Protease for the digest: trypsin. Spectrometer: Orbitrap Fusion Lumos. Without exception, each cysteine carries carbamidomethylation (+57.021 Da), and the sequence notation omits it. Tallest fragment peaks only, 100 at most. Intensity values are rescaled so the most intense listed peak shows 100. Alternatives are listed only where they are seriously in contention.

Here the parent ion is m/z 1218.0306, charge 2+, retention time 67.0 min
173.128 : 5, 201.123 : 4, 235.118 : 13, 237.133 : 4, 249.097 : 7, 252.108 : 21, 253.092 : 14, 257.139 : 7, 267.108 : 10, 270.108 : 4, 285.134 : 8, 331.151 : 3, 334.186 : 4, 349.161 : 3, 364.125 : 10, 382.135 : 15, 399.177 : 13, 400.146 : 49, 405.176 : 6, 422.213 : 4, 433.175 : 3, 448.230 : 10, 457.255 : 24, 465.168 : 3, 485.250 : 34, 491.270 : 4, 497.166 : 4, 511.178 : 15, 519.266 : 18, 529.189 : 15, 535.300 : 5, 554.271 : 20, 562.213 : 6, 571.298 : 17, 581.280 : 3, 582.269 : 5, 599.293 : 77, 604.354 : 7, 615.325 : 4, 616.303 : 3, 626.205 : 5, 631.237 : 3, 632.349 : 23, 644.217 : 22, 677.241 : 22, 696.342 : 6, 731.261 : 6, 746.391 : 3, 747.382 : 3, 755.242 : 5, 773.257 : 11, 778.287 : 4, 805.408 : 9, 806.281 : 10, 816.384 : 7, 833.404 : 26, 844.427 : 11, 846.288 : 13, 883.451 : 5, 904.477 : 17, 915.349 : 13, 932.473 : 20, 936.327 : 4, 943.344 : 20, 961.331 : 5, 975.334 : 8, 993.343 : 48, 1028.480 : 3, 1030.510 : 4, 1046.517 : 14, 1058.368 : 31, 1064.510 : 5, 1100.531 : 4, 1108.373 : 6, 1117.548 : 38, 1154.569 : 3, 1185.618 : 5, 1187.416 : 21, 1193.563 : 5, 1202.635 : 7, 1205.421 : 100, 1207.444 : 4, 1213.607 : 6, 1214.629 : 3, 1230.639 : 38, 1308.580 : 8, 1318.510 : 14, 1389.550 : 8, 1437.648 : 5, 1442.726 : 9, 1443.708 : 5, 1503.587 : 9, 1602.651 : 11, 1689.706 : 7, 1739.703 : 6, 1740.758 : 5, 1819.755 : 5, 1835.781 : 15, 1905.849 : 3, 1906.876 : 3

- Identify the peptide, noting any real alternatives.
  SLFHNPHVNALPDGYEDEHDE
ID confidence: confident
Alternative assignments: none close

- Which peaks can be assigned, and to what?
  a2 173.128
b2 201.123
PH internal 235.118
HV internal 237.133
EH-H2O internal 249.097
HN internal 252.108
HD internal 253.092
FH-CO internal 257.139
EH internal 267.108
PDG internal 270.108
FH internal 285.134
PHV internal 334.186
HNP internal 349.161
y3-H2O 382.135
FHN internal 399.177
y3 400.146
HVNA internal 422.213
PDGY internal 433.175
NPHV internal 448.230
a4 457.255
b4 485.250
DEHD internal 497.166
y4-H2O 511.178
PHVNA internal 519.266
y4 529.189
PDGYE internal 562.213
a5 571.298
b5-H2O 581.280
b5-NH3 582.269
b5 599.293
y5-H2O 626.205
PHVNAL internal 632.349
y5 644.217
PDGYED internal 677.241
b6 696.342
y6-H2O 755.242
y6 773.257
a7 805.408
b7-NH3 816.384
b7 833.404
a8 904.477
b8 932.473
y7 936.327
y8-H2O 975.334
y8 993.343
b9 1046.517
b10-NH3 1100.531
y9 1108.373
b10 1117.548
y10-H2O 1187.416
a11 1202.635
y10 1205.421
b11-NH3 1213.607
b11 1230.639
y11 1318.510
y12 1389.550
b13 1442.726
y13 1503.587
y14 1602.651
y15 1739.703
y16-NH3 1819.755
b17 1906.876

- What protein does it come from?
  Cytochrome c oxidase subunit (g.5564, A0A1B6EWI5, Cuerna arida), residues 113 to 133.

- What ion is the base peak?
  The identity of the m/z 1205.421 peak is y10: the last 10 residues (PDGYEDEHDE), charge 1+.

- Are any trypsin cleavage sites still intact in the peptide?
  None present.